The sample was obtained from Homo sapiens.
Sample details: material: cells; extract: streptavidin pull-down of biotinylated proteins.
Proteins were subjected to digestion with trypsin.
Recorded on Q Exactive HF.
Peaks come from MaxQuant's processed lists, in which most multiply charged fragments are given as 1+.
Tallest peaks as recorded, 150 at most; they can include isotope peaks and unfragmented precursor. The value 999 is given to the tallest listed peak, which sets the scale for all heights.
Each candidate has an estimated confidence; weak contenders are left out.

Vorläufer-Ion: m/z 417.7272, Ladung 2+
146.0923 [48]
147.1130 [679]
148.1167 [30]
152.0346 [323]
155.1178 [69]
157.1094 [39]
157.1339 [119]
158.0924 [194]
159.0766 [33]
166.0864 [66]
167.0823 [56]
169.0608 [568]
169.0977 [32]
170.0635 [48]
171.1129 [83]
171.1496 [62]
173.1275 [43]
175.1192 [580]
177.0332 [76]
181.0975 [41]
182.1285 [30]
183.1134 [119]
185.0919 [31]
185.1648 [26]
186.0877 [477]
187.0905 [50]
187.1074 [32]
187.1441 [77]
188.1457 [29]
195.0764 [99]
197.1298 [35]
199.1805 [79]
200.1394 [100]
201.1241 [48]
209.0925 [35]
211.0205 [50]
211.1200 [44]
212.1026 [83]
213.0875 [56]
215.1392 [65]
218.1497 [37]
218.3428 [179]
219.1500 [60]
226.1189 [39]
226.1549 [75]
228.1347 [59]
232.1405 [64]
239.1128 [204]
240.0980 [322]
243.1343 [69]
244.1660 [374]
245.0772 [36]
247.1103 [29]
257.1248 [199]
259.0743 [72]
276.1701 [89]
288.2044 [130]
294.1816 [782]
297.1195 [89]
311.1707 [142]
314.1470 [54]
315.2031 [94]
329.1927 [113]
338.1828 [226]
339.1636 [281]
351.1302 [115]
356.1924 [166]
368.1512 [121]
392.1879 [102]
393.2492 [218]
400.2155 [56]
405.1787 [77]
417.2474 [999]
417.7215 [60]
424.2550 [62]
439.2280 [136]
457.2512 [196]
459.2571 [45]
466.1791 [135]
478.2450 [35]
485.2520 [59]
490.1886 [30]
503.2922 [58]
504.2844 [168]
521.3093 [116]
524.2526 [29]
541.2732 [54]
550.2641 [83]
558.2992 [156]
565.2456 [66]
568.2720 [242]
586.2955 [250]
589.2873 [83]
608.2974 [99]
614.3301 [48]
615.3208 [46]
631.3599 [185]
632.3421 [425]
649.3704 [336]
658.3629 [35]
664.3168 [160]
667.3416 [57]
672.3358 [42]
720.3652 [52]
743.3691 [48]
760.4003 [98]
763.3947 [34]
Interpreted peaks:
147.1130: y1+ +K
294.1816: y2+ +F
393.2492: y3+ +V
521.3093: y4+ +Q
649.3704: y5+ +Q
186.0877: b2+ +GQ
314.1470: b3+ +Q
541.2732: b5+ +QV
276.1701: y2-H2O+
504.2844: y4-NH3+
632.3421: y5-NH3+
760.4003: y6-NH3+
169.0608: b2-NH3+
297.1195: b3-NH3+
524.2526: b5-NH3+
158.0924: a2+
356.1924: internal QQV
148.1167: y1+ M+1
170.0635: b2-NH3+ M+1
187.0905: b2+ M+1
Peptide call: GQQQVFK
Match probability: 0.99
Alternative assignments: none
PTMs: none; Backbone bonds with an ion: 5 of 6; Precursor neutral mass: 833.440 Da; Order taken from the database: G1-Q2